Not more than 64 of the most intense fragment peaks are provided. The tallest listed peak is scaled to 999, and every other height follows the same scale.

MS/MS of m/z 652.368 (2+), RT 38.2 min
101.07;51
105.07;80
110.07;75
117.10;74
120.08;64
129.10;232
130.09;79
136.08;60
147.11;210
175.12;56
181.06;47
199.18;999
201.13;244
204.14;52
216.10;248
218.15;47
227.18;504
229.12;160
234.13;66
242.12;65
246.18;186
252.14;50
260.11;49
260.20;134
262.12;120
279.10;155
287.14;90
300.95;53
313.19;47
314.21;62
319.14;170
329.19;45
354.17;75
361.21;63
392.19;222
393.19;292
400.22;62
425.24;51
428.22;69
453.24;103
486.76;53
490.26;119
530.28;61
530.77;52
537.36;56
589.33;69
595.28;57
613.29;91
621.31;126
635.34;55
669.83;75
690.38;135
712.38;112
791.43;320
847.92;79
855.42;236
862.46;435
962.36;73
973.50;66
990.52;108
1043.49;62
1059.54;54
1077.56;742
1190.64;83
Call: ILSQATTVEDVK [confident, 99%]
Modifications: none
Calculated mass: 1302.7031 Da
Specificity: one end was not made by the enzyme
Fragment assignments:
101.07;51 "immonium Q"
105.07;80 "n/a"
110.07;75 "n/a"
117.10;74 "n/a"
120.08;64 "n/a"
129.10;232 "y1-H2O+"
130.09;79 "y1-NH3+"
136.08;60 "n/a"
147.11;210 "y1+"
175.12;56 "n/a"
181.06;47 "n/a"
199.18;999 "a2+"
201.13;244 "internal-LS"
204.14;52 "n/a"
216.10;248 "internal-SQ"
218.15;47 "n/a"
227.18;504 "b2+"
229.12;160 "internal-VE"
234.13;66 "n/a"
242.12;65 "n/a"
246.18;186 "y2+"
252.14;50 "n/a"
260.11;49 "n/a"
260.20;134 "n/a"
262.12;120 "n/a"
279.10;155 "n/a"
287.14;90 "internal-SQA"
300.95;53 "n/a"
313.19;47 "n/a"
314.21;62 "b3+"
319.14;170 "n/a"
329.19;45 "internal-LSQ"
354.17;75 "n/a"
361.21;63 "y3+"
392.19;222 "n/a"
393.19;292 "n/a"
400.22;62 "internal-LSQA"
425.24;51 "b4-NH3+"
428.22;69 "n/a"
453.24;103 "n/a"
486.76;53 "y9-H2O++"
490.26;119 "y4+"
530.28;61 "y10-H2O++"
530.77;52 "y10-NH3++"
537.36;56 "n/a"
589.33;69 "y5+"
595.28;57 "n/a"
613.29;91 "n/a"
621.31;126 "n/a"
635.34;55 "n/a"
669.83;75 "n/a"
690.38;135 "y6+"
712.38;112 "n/a"
791.43;320 "y7+"
847.92;79 "n/a"
855.42;236 "n/a"
862.46;435 "y8+"
962.36;73 "n/a"
973.50;66 "y9-NH3+"
990.52;108 "y9+"
1043.49;62 "n/a"
1059.54;54 "y10-H2O+"
1077.56;742 "y10+"
1190.64;83 "y11+"

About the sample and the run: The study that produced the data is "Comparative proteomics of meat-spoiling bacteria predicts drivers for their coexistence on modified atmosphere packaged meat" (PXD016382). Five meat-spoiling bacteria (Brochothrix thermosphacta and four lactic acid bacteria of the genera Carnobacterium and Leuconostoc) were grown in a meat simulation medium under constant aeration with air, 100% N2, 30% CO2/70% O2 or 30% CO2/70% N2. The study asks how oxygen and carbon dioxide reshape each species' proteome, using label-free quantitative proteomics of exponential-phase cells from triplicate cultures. Sample conditions: material: bacterial cells; medium: meat simulation medium; time: exponential growth phase. The digestion used trypsin. Instrument and fragmentation method: Q Exactive HF-X, HCD.